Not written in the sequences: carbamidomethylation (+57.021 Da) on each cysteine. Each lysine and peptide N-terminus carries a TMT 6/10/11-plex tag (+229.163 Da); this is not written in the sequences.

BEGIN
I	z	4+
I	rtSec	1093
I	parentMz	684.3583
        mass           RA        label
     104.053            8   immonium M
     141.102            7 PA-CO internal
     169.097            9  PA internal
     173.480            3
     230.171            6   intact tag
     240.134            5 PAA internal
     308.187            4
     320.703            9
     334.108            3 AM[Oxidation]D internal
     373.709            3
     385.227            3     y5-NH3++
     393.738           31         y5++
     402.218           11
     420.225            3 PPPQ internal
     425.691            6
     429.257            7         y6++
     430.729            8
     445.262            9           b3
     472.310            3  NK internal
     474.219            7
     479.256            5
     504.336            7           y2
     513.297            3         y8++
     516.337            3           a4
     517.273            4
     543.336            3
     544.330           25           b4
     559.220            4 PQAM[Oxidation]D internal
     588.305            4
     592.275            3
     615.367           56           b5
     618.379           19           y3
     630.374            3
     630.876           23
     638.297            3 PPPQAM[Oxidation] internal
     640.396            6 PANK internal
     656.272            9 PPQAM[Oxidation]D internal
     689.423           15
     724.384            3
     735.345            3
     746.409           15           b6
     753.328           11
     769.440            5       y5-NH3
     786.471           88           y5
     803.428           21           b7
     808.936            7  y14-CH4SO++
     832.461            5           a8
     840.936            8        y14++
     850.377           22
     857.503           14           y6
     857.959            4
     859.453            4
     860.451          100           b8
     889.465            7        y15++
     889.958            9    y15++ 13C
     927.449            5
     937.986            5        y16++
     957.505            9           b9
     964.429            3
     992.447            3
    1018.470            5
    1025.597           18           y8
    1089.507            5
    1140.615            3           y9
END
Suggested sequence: GSAVAMGGPPPPQAM[Oxidation]DPAAPANKQ (very strong, 99%)
PTMs: oxidation on M15 | Formula: C112[13C]8H194N30[15N]2O36S2 | Calculated monoisotopic mass: 2733.3984 Da | Bonds covered: 14 of 23 | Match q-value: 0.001 | Precursor neutral mass: 2733.404 Da | Order not shown by the fragments: G1-A3, P11-M15, P17-A18, P20-A21, K23-Q24

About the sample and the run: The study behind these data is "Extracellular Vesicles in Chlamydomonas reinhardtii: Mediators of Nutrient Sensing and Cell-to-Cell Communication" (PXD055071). The sample material stems from Chlamydomonas reinhardtii. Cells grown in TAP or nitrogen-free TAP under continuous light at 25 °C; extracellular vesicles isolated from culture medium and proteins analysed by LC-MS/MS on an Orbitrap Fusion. Conditions of this sample: material: extracellular vesicles from culture medium. Digestion of the proteins employed trypsin. These are HCD spectra acquired on Orbitrap Fusion.